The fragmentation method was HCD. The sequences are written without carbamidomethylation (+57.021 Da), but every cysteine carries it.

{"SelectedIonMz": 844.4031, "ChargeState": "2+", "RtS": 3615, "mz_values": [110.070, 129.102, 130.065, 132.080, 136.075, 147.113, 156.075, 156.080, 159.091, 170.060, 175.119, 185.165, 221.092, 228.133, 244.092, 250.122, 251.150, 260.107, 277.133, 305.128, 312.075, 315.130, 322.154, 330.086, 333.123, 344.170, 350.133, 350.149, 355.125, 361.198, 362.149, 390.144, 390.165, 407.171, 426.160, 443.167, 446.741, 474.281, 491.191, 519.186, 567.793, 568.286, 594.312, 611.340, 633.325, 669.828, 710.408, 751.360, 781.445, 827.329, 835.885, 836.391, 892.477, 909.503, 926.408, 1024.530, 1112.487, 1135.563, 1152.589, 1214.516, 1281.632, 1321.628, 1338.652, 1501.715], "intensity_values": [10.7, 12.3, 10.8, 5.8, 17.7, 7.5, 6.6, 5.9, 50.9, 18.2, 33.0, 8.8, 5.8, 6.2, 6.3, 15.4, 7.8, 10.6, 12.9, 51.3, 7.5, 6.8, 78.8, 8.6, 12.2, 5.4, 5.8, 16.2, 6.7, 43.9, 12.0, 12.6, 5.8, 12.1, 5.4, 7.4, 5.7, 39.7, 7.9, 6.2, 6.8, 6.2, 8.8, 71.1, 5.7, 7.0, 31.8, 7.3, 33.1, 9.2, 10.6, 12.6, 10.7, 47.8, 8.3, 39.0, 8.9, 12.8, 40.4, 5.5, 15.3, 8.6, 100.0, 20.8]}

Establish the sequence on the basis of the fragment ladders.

Precursor (2+) at m/z 844.4031: neutral mass 1686.792 Da.

From a start of water plus a proton (19.018), the y ions read from the C-terminal end:
y1 175.119: +156.101 = R
y2 361.198: +186.079 = W
y3 474.281: +113.083 = L/I
y4 611.340: +137.059 = H
y5 710.408: +99.068 = V
y6 781.445: +71.037 = A
y7 909.503: +128.058 = Q
y8 1024.530: +115.027 = D
y9 1152.589: +128.059 = Q
y10 1281.632: +129.043 = E
y11 1338.652: +57.020 = G
y12 1501.715: +163.063 = Y
Difference between MH+ and the last y ion: 186.08 = W

b ladder, read from the N-terminal end, beginning with a proton (1.007):
b2 350.149: +349.142 = a gap that could be W + Y
b3 407.171: +57.022 = G
b? 1214.516: +807.345 = a gap, left open
Gap from the last b ion to MH+ - H2O: 455.27 = a gap, left open

Peptide: WYGEQDQAVHLWR | calculated mass: 1686.790 Da. Telling L from I takes more than these masses.

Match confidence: very high, 99%
Marked peaks:
immonium H: 110.070
immonium Y: 136.075
immonium W: 159.091
y1: 175.119
int YG: 221.092
int QD: 244.092
int HL: 251.150
int GEQ: 315.130
a2: 322.154
y2-NH3: 344.170
int YGE: 350.133
b2: 350.149
y2: 361.198
b3: 407.171
y7-NH3 2+: 446.741
y3: 474.281
y9-H2O 2+: 567.793
y9-NH3 2+: 568.286
y4-NH3: 594.312
y4: 611.340
y11 2+: 669.828
y5: 710.408
y12 2+: 751.360
y6: 781.445
p-NH3 2+: 835.885
p-NH3 2+ isotope: 836.391
y7-NH3: 892.477
y7: 909.503
y8: 1024.530
y9-NH3: 1135.563
y9: 1152.589
b10: 1214.516
y10: 1281.632
y11-NH3: 1321.628
y11: 1338.652
y12: 1501.715